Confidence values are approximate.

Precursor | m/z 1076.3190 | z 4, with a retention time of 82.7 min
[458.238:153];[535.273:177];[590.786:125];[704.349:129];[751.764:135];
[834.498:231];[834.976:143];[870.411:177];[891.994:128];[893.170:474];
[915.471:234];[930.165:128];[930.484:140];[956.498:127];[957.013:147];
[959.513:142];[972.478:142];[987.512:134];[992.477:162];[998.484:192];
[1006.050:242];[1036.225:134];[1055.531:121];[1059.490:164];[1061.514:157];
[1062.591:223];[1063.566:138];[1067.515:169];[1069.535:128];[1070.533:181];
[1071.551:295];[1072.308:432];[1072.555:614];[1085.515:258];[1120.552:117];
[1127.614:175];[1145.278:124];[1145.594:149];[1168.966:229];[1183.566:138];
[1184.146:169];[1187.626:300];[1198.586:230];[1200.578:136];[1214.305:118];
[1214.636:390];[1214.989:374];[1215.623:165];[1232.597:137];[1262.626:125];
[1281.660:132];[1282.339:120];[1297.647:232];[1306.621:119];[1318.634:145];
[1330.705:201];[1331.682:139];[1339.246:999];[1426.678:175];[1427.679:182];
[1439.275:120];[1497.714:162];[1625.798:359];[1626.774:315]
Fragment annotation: 1339.246 [y23^2] | 893.170 [y23^3] | 1214.636 [y32^3 13C] | 1625.798 [b16] | 1187.626 [b23-NH3^2] | 1085.515 [b11] | 1006.050 [y17^2] | 1297.647 [b13] | 834.498 [y14^2] | 1198.586 [b12] | 1062.591 [y18^2] | 1330.705 [y23-NH3^2] | 998.484 [b10] | 1427.679 [b14 13C] | 870.411 [b9] | 1426.678 [b14] | 1067.515 [b11-H2O] | 1184.146 [y20^2] | 1497.714 [b15] | 959.513 [y25^3] | 1281.660 [y34^3] | 891.994 [y15^2] | 956.498 [y16^2] | 590.786 [b12-H2O^2] | 1214.305 [y32^3]
Possible peptides:
1) SSLATMAHAQSLVEAQPNVDKLVEDHLAVQSLIRAYQIR (90%)
PTMs: none | Calculated mass: 4301.2590 Da | Precursor mass error: -2.8 ppm | Bonds covered: 16 of 38 | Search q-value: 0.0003 | Protein's organism: Mus musculus | Neutral mass: 4301.247 Da

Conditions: Taxon: Mus musculus. Conditions of this sample: strain: NRAS-mutated mouse melanoma cells; material: cultured melanoma cells; medium: HAM F-12 with 10% fetal bovine serum; extract: anti-ARAF immunoprecipitation, on-bead tryptic digest. Protein digestion was performed with trypsin. The peptide ions were fragmented by HCD; the mass spectrometer was Q Exactive HF-X.